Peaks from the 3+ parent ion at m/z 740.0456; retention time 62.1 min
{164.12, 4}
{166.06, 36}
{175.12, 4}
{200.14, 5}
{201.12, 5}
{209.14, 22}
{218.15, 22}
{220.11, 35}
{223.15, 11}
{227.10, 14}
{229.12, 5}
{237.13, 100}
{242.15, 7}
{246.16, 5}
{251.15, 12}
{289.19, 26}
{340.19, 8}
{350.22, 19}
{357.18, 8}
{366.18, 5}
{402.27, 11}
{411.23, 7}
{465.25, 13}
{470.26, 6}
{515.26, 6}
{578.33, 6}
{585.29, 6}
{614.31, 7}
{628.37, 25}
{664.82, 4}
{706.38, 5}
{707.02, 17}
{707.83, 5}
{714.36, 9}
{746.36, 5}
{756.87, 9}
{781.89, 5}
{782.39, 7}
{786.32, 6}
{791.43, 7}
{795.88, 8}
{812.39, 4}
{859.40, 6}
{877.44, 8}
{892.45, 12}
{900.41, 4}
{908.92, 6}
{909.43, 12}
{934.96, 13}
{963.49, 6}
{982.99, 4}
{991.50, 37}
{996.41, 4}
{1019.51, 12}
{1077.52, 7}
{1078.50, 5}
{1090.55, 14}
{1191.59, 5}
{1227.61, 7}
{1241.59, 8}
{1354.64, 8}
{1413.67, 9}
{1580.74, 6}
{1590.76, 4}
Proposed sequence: VHLDIQVGEHANNYPEIAAK
Estimated confidence: 0.99
Modifications: none | Calculated monoisotopic mass: 2217.1178 Da | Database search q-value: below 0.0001 | Stretches of unproven order: G8-E9, P15-E16, A19-K20
Peak identities: 200.14: y2-H2O | 201.12: y2-NH3 | 209.14: a2 | 218.15: y2 | 223.15: internal-HL-CO | 227.10: internal-PE | 229.12: internal-LD | 237.13: b2 | 242.15: internal-IQ | 251.15: internal-HL | 289.19: y3 | 340.19: internal-PEI | 350.22: b3 | 357.18: internal-DIQ | 366.18: internal-HLD | 402.27: y4 | 411.23: internal-PEIA | 465.25: b4 | 470.26: internal-LDIQ | 578.33: b5 | 614.31: y11++ | 628.37: y6 | 706.38: b6 | 707.02: y19+++ | 714.36: b13++ | 756.87: y14++ | 791.43: y7 | 795.88: b14++ | 812.39: y15-NH3++ | 877.44: y16++ | 934.96: y17++ | 982.99: y18-NH3++ | 1019.51: y9 | 1090.55: y10 | 1227.61: y11 | 1413.67: y13 | 1590.76: b14

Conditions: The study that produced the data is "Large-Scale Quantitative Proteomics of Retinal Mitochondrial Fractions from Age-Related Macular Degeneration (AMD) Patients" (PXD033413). Sample from Homo sapiens. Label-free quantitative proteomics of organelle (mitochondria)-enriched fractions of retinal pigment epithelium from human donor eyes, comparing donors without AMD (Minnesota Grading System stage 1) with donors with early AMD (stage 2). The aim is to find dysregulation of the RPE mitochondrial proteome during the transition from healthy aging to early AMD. Recorded for this sample: material: retinal pigment epithelium, organelle-enriched fraction; clinical group: no AMD (Minnesota Grading System stage 1). The digesting enzyme was trypsin. Data were collected on Orbitrap Fusion Lumos.